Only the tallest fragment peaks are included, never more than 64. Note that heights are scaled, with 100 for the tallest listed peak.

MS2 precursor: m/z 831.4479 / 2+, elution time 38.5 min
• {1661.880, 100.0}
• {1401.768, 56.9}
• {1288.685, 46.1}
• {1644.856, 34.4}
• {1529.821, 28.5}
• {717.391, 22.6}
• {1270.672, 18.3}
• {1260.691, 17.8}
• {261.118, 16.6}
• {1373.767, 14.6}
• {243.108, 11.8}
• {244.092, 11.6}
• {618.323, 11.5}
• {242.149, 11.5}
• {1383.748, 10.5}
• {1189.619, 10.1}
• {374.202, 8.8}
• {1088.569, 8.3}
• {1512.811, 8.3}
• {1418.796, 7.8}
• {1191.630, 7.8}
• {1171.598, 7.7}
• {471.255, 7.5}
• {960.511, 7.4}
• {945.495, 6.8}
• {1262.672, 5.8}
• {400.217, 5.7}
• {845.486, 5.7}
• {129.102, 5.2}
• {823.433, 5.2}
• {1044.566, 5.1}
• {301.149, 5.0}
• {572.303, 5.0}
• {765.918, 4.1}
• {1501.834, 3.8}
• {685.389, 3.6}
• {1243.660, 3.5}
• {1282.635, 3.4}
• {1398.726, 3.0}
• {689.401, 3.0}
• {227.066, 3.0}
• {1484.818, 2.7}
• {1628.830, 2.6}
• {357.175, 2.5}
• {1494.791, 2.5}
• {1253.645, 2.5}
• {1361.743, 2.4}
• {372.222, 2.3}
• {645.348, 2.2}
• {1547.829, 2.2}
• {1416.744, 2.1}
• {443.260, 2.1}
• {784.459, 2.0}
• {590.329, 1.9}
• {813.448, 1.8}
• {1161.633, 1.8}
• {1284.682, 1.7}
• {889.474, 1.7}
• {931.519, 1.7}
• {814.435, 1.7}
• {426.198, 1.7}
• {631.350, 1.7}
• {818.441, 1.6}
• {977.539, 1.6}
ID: KGDVAFVKDQTVIQN
Confidence: secure
Molecular formula: C73H120N20O24 | Theoretical neutral mass: 1660.8784 Da | Precursor mass error: +1.7 ppm | Protein's organism: Bos taurus | Observed mass: 1660.881 Da
What each peak is:
• {1661.880, 100.0} parent
• {1401.768, 56.9} b13
• {1288.685, 46.1} b12
• {1644.856, 34.4} n/a
• {1529.821, 28.5} b14
• {717.391, 22.6} b7
• {1270.672, 18.3} b12-H2O
• {1260.691, 17.8} a12
• {261.118, 16.6} y2
• {1373.767, 14.6} a13
• {243.108, 11.8} y2-H2O
• {244.092, 11.6} y2-NH3
• {618.323, 11.5} b6
• {242.149, 11.5} int. IQ
• {1383.748, 10.5} b13-H2O
• {1189.619, 10.1} b11
• {374.202, 8.8} y3
• {1088.569, 8.3} b10
• {1512.811, 8.3} b14-NH3
• {1418.796, 7.8} n/a
• {1191.630, 7.8} y10
• {1171.598, 7.7} b11-H2O
• {471.255, 7.5} b5
• {960.511, 7.4} b9
• {945.495, 6.8} y8
• {1262.672, 5.8} y11
• {400.217, 5.7} b4
• {845.486, 5.7} b8
• {129.102, 5.2} n/a
• {823.433, 5.2} n/a
• {1044.566, 5.1} y9
• {301.149, 5.0} b3
• {572.303, 5.0} n/a
• {765.918, 4.1} n/a
• {1501.834, 3.8} a14
• {685.389, 3.6} n/a
• {1243.660, 3.5} n/a
• {1282.635, 3.4} n/a
• {1398.726, 3.0} n/a
• {689.401, 3.0} n/a
• {227.066, 3.0} n/a
• {1484.818, 2.7} n/a
• {1628.830, 2.6} n/a
• {357.175, 2.5} y3-NH3
• {1494.791, 2.5} n/a
• {1253.645, 2.5} n/a
• {1361.743, 2.4} y12
• {372.222, 2.3} a4
• {645.348, 2.2} n/a
• {1547.829, 2.2} n/a
• {1416.744, 2.1} n/a
• {443.260, 2.1} a5
• {784.459, 2.0} n/a
• {590.329, 1.9} a6
• {813.448, 1.8} n/a
• {1161.633, 1.8} n/a
• {1284.682, 1.7} n/a
• {889.474, 1.7} n/a
• {931.519, 1.7} n/a
• {814.435, 1.7} n/a
• {426.198, 1.7} n/a
• {631.350, 1.7} n/a
• {818.441, 1.6} n/a
• {977.539, 1.6} n/a

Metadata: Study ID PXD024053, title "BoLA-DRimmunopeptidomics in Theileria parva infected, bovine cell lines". Taxon: Bos taurus. No protease was added before measurement.